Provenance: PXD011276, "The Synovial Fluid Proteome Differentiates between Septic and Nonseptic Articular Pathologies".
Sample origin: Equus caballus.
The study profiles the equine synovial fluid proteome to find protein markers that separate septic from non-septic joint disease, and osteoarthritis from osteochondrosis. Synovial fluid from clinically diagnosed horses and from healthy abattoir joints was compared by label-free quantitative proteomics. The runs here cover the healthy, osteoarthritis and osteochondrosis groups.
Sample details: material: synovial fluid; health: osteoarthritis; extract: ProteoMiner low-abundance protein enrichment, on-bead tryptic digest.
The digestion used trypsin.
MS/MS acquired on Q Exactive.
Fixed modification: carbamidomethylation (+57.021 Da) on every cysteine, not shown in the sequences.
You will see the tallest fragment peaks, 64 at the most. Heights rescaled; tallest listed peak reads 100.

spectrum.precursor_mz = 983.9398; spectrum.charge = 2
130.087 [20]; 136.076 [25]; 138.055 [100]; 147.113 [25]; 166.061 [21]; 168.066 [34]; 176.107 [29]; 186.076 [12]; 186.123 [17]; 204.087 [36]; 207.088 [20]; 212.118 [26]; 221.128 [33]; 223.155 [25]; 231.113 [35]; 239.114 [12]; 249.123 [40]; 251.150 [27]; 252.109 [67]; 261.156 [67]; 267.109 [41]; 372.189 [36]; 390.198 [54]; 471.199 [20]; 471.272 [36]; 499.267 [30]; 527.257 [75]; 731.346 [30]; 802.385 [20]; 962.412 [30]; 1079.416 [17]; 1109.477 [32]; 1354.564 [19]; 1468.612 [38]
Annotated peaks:
147.113 → y1 +K
261.156 → y3 +GG
390.198 → y4 +E
527.257 → y5 +H
731.346 → y7 +GF
802.385 → y8 +A
962.412 → y9 +C
1109.477 → y10 +F
1354.564 → y12 +NM
1468.612 → y13 +N
249.123 → b2 +FT
499.267 → b4 +IH
130.087 → y1-NH3
186.123 → y2-H2O
372.189 → y4-H2O
231.113 → b2-H2O
221.128 → a2
471.272 → a4
223.155 → int(IH-CO)
239.114 → int(HE-CO)
251.150 → int(IH)
252.109 → int(HN)
267.109 → int(HE)
471.199 → int(GFHE)
Proposed peptides:
- FTIHNNMFCAGFHEGGK (prob. 99%)
PTMs: only the fixed ones | Molecular formula: C87H123N25O24S2 | Explained intensity: 72% | Bonds covered: 11 of 16 | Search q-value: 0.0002 | Organism: Equus caballus | Order not shown by the fragments: F1-T2, I3-H4, N6-M7, G11-F12